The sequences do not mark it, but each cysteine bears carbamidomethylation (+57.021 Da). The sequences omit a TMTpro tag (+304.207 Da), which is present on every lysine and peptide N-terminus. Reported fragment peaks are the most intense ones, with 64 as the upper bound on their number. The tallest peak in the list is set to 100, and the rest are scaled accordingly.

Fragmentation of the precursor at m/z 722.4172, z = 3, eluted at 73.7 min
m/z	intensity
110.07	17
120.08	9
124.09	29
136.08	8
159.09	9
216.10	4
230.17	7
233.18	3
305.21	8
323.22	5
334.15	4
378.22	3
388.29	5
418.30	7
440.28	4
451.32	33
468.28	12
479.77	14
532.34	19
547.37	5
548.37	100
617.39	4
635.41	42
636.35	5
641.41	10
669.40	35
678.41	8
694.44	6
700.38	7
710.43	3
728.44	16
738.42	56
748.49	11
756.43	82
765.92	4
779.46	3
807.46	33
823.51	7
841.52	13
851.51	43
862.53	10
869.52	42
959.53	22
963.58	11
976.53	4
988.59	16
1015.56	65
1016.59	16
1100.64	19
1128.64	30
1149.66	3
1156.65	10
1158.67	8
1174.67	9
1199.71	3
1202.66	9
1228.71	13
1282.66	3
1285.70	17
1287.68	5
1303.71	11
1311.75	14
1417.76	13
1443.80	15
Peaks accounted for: imm. H 110.07, imm. F 120.08, imm. W 159.09, TN internal 216.10, tag ion 305.21, FW internal 334.15, b1 418.30, y1 451.32, b2 532.34, y2 548.37, y3-18 617.39, y3 635.41, a3 641.41, b3 669.40, b9-18^2 700.38, a4 728.44, b4-18 738.42, y4 748.49, b4 756.43, b10^2 765.92, a5 841.52, b5-18 851.51, y5 862.53, b5 869.52, y6 963.58, a6 988.59, b6 1016.59, y7 1149.66, a7 1174.67, b7 1202.66, b8-18 1285.70, b8 1303.71, b9 1417.76
Best candidate: INHSIFWTNLSPK (prob. 0.99)
Modifications: only the fixed ones
Calculated monoisotopic mass: 2164.2290 Da
Cleavages seen: 12 of 12
Taxon: Rattus norvegicus
Termini: one end was not made by the enzyme
Residues whose order the peaks leave open: none

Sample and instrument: Sample from Rattus norvegicus. Experimental condition: material: hippocampus; time: young adult (8 weeks old at start); tmt mix: ethanol gavage and water gavage rats; fraction: 24. Enzymatic digestion was performed using trypsin. Mass spectrometer: Q Exactive HF.